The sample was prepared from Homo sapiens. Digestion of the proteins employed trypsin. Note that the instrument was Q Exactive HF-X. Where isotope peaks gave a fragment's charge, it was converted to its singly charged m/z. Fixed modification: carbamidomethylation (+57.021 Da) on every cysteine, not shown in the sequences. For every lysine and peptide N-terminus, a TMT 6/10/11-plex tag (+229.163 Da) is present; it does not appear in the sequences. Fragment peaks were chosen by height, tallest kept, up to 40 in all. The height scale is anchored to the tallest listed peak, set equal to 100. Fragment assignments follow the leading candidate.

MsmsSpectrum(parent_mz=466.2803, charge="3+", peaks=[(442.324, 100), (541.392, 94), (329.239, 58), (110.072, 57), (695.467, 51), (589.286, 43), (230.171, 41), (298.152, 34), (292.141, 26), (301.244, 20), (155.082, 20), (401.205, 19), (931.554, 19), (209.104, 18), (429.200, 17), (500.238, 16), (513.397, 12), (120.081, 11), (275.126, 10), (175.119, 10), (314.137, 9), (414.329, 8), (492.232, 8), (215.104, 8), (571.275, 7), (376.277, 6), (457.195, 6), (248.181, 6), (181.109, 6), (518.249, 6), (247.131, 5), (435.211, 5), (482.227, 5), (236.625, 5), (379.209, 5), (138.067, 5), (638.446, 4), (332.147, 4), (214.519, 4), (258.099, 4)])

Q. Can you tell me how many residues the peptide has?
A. It contains 12 residues.

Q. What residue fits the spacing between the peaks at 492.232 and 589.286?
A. Here the gap is 97.054, a match for proline (P) with its residue mass of 97.053.

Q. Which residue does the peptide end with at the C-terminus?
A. Alanine [A].

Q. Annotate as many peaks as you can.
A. 298.152 y3 +HAA; 435.211 y4 +H; 492.232 y5 +G; 589.286 y6 +P; 329.239 b1 +V; 442.324 b2 +L; 541.392 b3 +V; 638.446 b4 +P; 695.467 b5 +G; 301.244 a1; 414.329 a2; 513.397 a3; 155.082 PG internal; 181.109 HA-CO internal; 209.104 HA internal; 247.131 HH-CO internal; 275.126 HH internal; 292.141 PGH internal; 332.147 GHH internal; 429.200 PGHH internal; 500.238 PGHHA internal; 110.072 Imm-H; 230.171 whole tag

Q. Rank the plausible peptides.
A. {"VLVPGIPGHHAA": 0.99}